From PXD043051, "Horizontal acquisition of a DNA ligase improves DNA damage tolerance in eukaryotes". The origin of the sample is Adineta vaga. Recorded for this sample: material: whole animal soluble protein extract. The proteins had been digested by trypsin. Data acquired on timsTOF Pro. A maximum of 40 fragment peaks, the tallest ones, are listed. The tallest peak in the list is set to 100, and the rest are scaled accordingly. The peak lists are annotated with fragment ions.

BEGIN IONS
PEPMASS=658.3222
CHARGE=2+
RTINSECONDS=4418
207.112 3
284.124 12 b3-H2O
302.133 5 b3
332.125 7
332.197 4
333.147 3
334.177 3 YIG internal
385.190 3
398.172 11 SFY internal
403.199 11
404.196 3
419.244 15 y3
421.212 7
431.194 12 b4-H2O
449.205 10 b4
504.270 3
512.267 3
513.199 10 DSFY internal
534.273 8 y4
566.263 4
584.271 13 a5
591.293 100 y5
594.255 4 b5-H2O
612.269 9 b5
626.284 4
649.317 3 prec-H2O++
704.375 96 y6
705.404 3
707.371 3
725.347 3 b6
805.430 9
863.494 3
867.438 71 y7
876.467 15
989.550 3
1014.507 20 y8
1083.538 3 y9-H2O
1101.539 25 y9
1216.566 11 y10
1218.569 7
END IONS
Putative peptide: VDSFYIGDMLR
Estimated confidence: 99%
Elemental formula: C59H90N14O18S | Theoretical neutral mass: 1314.6278 Da | Precursor mass error: +1.5 ppm | Matched intensity: 82% | Bond coverage: 8 of 10 | Measured neutral mass: 1314.630 Da